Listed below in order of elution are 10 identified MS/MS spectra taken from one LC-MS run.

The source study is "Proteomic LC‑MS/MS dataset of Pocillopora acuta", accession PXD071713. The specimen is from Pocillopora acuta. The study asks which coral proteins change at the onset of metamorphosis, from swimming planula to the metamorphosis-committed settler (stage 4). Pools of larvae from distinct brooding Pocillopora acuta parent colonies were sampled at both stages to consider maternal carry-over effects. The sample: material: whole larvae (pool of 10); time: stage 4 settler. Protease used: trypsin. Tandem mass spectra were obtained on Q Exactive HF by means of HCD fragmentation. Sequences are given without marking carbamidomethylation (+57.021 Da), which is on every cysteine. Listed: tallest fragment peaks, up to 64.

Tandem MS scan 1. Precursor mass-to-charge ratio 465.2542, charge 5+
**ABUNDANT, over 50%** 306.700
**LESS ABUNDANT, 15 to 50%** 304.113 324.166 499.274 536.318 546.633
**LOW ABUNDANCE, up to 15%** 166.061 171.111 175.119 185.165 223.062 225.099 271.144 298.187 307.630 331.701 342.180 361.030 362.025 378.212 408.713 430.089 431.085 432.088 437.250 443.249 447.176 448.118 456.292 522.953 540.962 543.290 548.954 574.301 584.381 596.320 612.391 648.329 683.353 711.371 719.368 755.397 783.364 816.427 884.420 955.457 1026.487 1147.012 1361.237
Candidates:
1. SHVIVM[+15.9949]AATNRPNSVDPALRR selected as M+2 (highly likely, 85%)
Bond coverage: 9 of 20
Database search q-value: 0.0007
Stretches of unproven order: S1-H2, T9-D16, P17-R20
Assignments:
175.119  y1
225.099  b2
298.187  y5-NH3(2+)
306.700  y5(2+)
324.166  b3
342.180  b6(2+)
437.250  b4
499.274  y13(3+)
522.953  y14(3+)
536.318  b5
546.633  y15(3+)
612.391  y5
683.353  b6

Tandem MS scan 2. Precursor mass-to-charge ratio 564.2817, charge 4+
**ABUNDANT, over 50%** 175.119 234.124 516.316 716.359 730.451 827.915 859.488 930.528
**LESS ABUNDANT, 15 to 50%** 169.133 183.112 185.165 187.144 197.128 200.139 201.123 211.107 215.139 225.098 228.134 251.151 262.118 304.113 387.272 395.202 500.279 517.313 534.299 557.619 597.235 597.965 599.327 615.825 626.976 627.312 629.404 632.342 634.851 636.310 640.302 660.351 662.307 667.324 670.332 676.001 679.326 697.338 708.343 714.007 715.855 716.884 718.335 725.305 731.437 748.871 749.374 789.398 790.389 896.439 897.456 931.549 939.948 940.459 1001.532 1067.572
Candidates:
1. LNFSHGTHEYHAETIELVR selected as M+1 (almost certain, 99%)
Bond coverage: 15 of 18
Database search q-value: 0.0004
From protein: Pyruvate kinase (pdam_00016763, A0A3M6TBW5)
Stretches of unproven order: G6-T7, H8-E9, L17-V18
Assignments:
175.119  y1
187.144  internal TI-CO
197.128  internal TI-H2O
200.139  a2
211.107  b2-NH3
215.139  internal TI
225.098  internal SH
228.134  b2
234.124  internal NF-CO
262.118  internal NF
387.272  y3
516.316  y4
534.299  y9(2+)
597.965  y15(3+)
615.825  y10(2+)
626.976  y16(3+)
627.312  y16(3+) isotope
629.404  y5
662.307  b11(2+)
676.001  y17(3+)
714.007  y18(3+)
730.451  y6
748.871  y12(2+)
749.374  y12(2+) isotope
790.389  y13-H2O(2+)
827.915  y14(2+)
859.488  y7
896.439  y15(2+)
930.528  y8
939.948  y16(2+)
1067.572  y9

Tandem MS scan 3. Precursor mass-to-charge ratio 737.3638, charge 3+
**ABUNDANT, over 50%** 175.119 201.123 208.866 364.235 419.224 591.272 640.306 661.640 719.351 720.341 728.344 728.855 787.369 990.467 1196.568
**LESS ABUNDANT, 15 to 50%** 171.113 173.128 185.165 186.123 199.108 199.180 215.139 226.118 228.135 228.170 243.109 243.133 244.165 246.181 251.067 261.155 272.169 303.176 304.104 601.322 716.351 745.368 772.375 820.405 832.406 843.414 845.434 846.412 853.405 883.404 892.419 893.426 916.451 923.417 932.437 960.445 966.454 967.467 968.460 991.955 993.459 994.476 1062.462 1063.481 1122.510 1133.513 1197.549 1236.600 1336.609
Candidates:
1. IIHNFM[+15.9949]IQGGDFTKGDGTGGK selected as M+1 (highly likely, 90%)
Bond coverage: 8 of 20
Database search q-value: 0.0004
Stretches of unproven order: N4-M6, I7-Q8, G9-F12, T13-K14, G15-D16, G17-T18, G19-K21
Assignments:
186.123  y2-H2O
199.180  a2
243.109  internal QGG
261.155  y3
364.235  b3
419.224  y5
591.272  y7
661.640  y19(3+)
719.351  y15(2+)
772.375  b6
820.405  y9
923.417  y18(2+)
966.454  b18-NH3(2+)
991.955  y19(2+)
994.476  b19-H2O(2+)
1122.510  y12-NH3
1196.568  y13

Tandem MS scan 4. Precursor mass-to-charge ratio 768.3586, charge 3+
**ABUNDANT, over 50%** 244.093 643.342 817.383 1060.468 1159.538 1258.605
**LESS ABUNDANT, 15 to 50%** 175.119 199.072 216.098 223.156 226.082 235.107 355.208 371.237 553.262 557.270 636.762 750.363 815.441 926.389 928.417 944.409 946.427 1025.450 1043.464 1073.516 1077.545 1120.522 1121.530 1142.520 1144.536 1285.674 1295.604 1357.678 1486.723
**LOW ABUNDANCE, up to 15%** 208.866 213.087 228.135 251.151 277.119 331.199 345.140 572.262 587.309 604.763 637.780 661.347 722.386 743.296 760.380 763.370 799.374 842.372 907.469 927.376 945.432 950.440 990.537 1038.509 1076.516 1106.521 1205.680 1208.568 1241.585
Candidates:
1. NETGGGEGIEVVVNEPYSDHAK selected as M+2 (almost certain, 99%)
Bond coverage: 11 of 21
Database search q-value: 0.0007
From protein: Phosphatidylinositol transfer protein N-terminal domain-containing protein (pdam_00010693, A0A3M6T6X0)
Stretches of unproven order: N1-E2, G4-I9, P16-Y17, S18-D19, H20-K22
Assignments:
216.098  a2
226.082  b2-H2O
244.093  b2
345.140  b3
355.208  y3
557.270  y5
799.374  y7-H2O
817.383  y7
926.389  b10-H2O
927.376  b10-NH3
928.417  y8-H2O
946.427  y8
1025.450  b11-H2O
1043.464  b11
1060.468  y9
1142.520  b12
1159.538  y10
1258.605  y11
1357.678  y12
1486.723  y13

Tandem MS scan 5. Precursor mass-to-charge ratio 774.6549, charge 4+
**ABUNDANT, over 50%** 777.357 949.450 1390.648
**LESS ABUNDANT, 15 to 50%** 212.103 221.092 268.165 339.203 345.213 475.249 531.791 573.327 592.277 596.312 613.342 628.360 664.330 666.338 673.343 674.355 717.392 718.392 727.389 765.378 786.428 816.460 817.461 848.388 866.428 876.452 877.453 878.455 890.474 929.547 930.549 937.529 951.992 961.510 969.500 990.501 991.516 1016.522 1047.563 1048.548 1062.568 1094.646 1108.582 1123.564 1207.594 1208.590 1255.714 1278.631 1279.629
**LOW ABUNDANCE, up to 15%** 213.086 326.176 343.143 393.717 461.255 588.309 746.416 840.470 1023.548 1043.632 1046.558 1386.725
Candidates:
1. ALVDHHIYLEGTLLKPNMVTAGQSCPTK selected as M+2 (highly likely, 90%)
Bond coverage: 12 of 27
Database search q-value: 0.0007
From protein: Fructose-bisphosphate aldolase (pdam_00014194, A0A3M6V532)
Stretches of unproven order: A1-H6, G11-K15, P16-M18, G22-Q23, S24-C25, P26-K28
Assignments:
343.143  internal PNM
345.213  y3
393.717  b7(2+)
475.249  b8(2+)
531.791  b9(2+)
592.277  y5
596.312  b10(2+)
666.338  b12-H2O(2+)
673.343  b6
777.357  y7
786.428  b7
848.388  y8
949.450  y9
951.992  y18(2+)
1016.522  y19(2+)
1023.548  b18(2+)
1062.568  b9
1390.648  y13

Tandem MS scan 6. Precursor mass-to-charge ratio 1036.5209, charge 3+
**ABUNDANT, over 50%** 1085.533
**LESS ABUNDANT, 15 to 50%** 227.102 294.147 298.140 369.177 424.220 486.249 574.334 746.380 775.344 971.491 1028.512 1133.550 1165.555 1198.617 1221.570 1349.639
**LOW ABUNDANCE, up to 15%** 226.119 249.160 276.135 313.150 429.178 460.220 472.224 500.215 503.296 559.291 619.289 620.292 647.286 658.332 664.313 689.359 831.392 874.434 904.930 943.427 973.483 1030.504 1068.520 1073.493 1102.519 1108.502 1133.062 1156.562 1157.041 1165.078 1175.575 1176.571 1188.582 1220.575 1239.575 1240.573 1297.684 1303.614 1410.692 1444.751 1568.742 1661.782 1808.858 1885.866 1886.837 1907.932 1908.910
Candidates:
1. YLDDSTIYHLQPSGAFVIGGPQGDAGLTGR selected as M+2 (highly likely, 90%)
Bond coverage: 14 of 29
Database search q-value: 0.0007
Stretches of unproven order: Y1-H9, P12-A15, G26-R30
Assignments:
226.119  internal QP
249.160  a2
276.135  internal GAF
313.150  internal QPS
460.220  internal PSGAF
486.249  y10(2+)
503.296  y5
559.291  internal PSGAFV
574.334  y6
689.359  y7
746.380  y8
831.392  b15(2+)
874.434  y9
904.930  b16(2+)
971.491  y10
1028.512  y11
1030.504  b19-H2O(2+)
1068.520  y12-NH3
1085.533  y12
1108.502  b9
1198.617  y13
1221.570  b10
1297.684  y14
1349.639  b11
1444.751  y15
1661.782  b15
1808.858  b16
1907.932  b17

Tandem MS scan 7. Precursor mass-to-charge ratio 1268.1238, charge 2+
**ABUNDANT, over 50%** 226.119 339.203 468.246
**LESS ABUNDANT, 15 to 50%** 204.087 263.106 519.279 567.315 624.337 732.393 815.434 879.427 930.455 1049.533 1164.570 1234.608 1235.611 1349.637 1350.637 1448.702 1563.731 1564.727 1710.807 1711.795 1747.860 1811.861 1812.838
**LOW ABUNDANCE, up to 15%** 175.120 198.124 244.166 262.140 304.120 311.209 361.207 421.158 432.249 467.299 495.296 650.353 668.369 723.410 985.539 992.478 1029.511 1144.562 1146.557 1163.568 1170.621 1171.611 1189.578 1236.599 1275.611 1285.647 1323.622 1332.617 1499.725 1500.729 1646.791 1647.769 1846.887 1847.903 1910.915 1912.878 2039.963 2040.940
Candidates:
1. GVPQIEVTFDVDANGIM[+15.9949]NVSAVDK selected as M+1 (almost certain, 99%)
Bond coverage: 17 of 23
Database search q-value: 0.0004
Stretches of unproven order: G1-V2, P3-I5, G15-I16, N18-V19, D23-K24
Assignments:
262.140  y2
339.203  internal PQI
361.207  y3
432.249  y4
467.299  a5
468.246  internal PQIE
495.296  b5
519.279  y5
567.315  internal PQIEV
624.337  b6
723.410  b7
732.393  y7
879.427  y8
985.539  y10-CH4SO
1049.533  y10
1146.557  y11-NH3
1163.568  y11
1164.570  y11 isotope
1170.621  y12-CH4SO
1189.578  y22(2+)
1234.608  y12
1235.611  y12 isotope
1285.647  y13-CH4SO
1332.617  y13-NH3
1349.637  y13
1350.637  y13 isotope
1448.702  y14
1563.731  y15
1564.727  y15 isotope
1710.807  y16
1747.860  y17-CH4SO
1811.861  y17
1910.915  y18
2039.963  y19

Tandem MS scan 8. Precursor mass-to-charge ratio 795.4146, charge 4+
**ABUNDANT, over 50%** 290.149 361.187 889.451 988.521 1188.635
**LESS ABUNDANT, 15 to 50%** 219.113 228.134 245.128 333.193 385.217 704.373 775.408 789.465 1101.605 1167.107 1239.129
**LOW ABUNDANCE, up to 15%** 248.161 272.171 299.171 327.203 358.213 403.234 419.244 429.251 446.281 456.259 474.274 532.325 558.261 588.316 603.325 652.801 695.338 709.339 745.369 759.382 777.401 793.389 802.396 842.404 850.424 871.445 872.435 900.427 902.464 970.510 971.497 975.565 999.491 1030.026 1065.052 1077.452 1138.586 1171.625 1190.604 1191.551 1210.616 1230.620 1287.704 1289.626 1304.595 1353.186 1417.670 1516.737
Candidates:
1. AAFALGGLGSGFAQDREELVSLVNATFAHTK selected as M+1 (almost certain, 99%)
Bond coverage: 21 of 30
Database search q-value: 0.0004
Stretches of unproven order: A2-F3, A13-L19, T30-K31
Assignments:
219.113  internal AF
228.134  internal LGG
248.161  y2
290.149  b3
299.171  internal ALGG
327.203  internal LVN
333.193  a4
361.187  b4
385.217  y3
403.234  internal AFAL
456.259  y4
474.274  b5
588.316  b7
603.325  y5
704.373  y6
775.408  y7
777.401  y30(4+)
871.445  y8-H2O
872.435  y8-NH3
889.451  y8
902.464  b11
970.510  y9-H2O
971.497  y9-NH3
988.521  y9
1030.026  b21-H2O(2+)
1065.052  y19(2+)
1101.605  y10
1138.586  y20(2+)
1167.107  y21(2+)
1188.635  y11
1210.616  y22(2+)
1230.620  b14-H2O
1239.129  y23(2+)
1287.704  y12
1353.186  b27-NH3(2+)

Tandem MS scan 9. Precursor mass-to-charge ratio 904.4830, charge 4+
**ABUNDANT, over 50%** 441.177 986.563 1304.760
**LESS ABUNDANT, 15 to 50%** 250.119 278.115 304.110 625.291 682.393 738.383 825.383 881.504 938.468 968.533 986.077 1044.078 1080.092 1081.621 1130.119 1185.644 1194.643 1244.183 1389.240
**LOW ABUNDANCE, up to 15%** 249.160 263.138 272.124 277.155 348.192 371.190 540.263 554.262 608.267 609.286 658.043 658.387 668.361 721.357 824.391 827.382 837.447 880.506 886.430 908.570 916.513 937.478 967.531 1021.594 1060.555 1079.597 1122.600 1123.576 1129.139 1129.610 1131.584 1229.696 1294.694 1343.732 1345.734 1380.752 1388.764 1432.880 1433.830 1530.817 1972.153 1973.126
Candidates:
1. NYYIAIVSTTVETADPEAELKPALDLLGHVIEK selected as M+2 (almost certain, 99%)
Bond coverage: 16 of 32
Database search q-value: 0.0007
From protein: Rab GDP dissociation inhibitor (pdam_00014019, A0A3M6V078)
Stretches of unproven order: N1-Y2, S8-T9, P16-K21, P22-D25, G28-K33
Assignments:
249.160  internal YI-CO
250.119  a2
277.155  internal YI
278.115  b2
348.192  internal YIA
441.177  b3
554.262  b4
608.267  b5-NH3
625.291  b5
658.043  y18(3+)
668.361  internal PEAELK
682.393  y6
721.357  b6-NH3
738.383  b6
837.447  b7
908.570  y8
986.563  y18(2+)
1044.078  y19(2+)
1079.597  y20(2+)
1080.092  y20(2+) isotope
1130.119  y21(2+)
1185.644  y22-H2O(2+)
1194.643  y22(2+)
1244.183  y23(2+)
1294.694  y24(2+)
1304.760  y12

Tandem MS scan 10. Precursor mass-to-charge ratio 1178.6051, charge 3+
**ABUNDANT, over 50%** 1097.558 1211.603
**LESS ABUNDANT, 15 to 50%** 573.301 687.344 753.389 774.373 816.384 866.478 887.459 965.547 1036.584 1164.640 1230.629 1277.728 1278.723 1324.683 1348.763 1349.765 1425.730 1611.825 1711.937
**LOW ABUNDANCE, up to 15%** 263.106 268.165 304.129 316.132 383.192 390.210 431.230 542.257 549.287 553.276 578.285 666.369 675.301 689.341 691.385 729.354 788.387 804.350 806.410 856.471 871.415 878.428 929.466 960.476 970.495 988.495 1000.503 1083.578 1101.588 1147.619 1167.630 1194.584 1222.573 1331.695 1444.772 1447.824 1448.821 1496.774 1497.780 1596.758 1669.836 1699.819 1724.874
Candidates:
1. VLEEGM[+15.9949]VLTIEPGLYFIDATLNPALENPETAR selected as M+2 (almost certain, 99%)
Bond coverage: 19 of 31
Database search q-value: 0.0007
From protein: Xaa-Pro dipeptidase (PMEA_00029035, A0AAU9W221)
Stretches of unproven order: V1-M6, P12-L14, Y15-F16, P28-R32
Assignments:
268.165  internal PGL
431.230  internal PGLY
549.287  y10(2+)
573.301  y5
675.301  b6
687.344  y6
691.385  internal PGLYFI
774.373  b7
806.410  y15(2+)
816.384  y7
887.459  b8
929.466  y8
970.495  b9-H2O
988.495  b9
1000.503  y9
1083.578  b10-H2O
1097.558  y10
1101.588  b10
1194.584  y11-NH3
1211.603  y11
1230.629  b11
1324.683  y12
1425.730  y13
1496.774  y14
1497.780  b14
1611.825  y15
1724.874  y16